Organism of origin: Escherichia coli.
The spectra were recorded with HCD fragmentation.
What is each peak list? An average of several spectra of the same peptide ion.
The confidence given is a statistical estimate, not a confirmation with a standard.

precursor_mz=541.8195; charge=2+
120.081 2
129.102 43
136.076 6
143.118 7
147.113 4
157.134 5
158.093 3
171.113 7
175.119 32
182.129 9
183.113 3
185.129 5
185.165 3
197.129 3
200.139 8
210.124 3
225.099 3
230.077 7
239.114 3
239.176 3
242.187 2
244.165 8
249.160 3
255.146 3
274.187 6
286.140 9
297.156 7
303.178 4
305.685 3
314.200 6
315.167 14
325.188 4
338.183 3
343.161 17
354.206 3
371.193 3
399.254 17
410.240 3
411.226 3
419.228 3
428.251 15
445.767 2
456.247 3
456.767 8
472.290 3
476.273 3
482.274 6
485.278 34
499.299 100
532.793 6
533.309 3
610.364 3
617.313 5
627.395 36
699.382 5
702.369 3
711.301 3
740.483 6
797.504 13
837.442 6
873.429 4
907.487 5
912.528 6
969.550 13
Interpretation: IGDGLKPVQR [confident, 99%]
Chemical formula: C47H83N15O14
Matched intensity: 67%
Bond coverage: 8 of 9
Order not shown by the fragments: P7-V8
Interpreted peaks: 143.118: a2, 158.093: y1-NH3, 171.113: b2, 175.119: y1, 197.129: PV internal, 230.077: GDG internal, 242.187: LK internal, 286.140: b3, 303.178: y2, 305.685: y5-NH3²⁺, 314.200: y5²⁺, 315.167: a4, 325.188: PVQ internal, 343.161: b4, 399.254: y7²⁺, 428.251: a5, 456.247: b5, 456.767: y8²⁺, 476.273: y9-H2O²⁺, 482.274: y4-NH3, 485.278: y9²⁺, 499.299: y4, 533.309: parent-NH3²⁺, 610.364: y5-NH3, 627.395: y5, 740.483: y6, 797.504: y7, 912.528: y8, 969.550: y9